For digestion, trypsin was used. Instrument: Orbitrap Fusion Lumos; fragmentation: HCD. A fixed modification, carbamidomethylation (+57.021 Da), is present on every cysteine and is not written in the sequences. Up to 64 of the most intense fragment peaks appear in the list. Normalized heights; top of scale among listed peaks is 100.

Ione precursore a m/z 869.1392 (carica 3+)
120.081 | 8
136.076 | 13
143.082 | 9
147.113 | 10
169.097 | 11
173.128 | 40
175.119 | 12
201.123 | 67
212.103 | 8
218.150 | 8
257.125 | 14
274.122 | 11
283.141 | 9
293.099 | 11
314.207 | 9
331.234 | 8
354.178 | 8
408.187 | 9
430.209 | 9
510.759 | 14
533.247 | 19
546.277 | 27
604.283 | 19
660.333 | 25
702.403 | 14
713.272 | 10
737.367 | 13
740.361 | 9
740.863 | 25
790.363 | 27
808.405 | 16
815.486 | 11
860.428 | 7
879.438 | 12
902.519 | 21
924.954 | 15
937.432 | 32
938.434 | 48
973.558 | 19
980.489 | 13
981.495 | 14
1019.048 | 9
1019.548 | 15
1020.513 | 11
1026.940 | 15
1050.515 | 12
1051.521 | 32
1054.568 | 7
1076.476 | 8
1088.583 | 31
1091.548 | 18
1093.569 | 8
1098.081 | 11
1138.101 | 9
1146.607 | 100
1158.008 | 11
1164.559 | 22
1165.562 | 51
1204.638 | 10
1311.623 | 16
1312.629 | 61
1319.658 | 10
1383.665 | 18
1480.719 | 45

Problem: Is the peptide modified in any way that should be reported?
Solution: Modifications to report: none.

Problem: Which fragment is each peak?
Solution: 147.113 [y1 +K]; 218.150 [y2 +A]; 331.234 [y3 +L]; 702.403 [y6 +EEL]; 815.486 [y7 +L]; 902.519 [y8 +S]; 973.558 [y9 +A]; 1088.583 [y10 +D]; 1019.048 [y19 2+]; 1054.568 [y20 2+ +A]; 1098.081 [y21 2+ +S]; 1146.607 [y22 2+ +P]; 201.123 [b2 +SL]; 314.207 [b3 +L]; 1138.101 [b22 2+]; 173.128 [a2]; 1019.548 [y19 2+ iso1]

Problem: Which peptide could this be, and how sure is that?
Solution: SLLPSAGPRPEVEALDASLEELLAK (99%)

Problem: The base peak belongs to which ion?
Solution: The signal at m/z 1146.607 is annotated y22 2+: the last 22 residues (PSAGPRPEVEALDASLEELLAK), charge 2+.

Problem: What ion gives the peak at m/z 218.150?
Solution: The peak at m/z 218.150 comes from y2, that is, the last 2 residues (AK), charge 1+.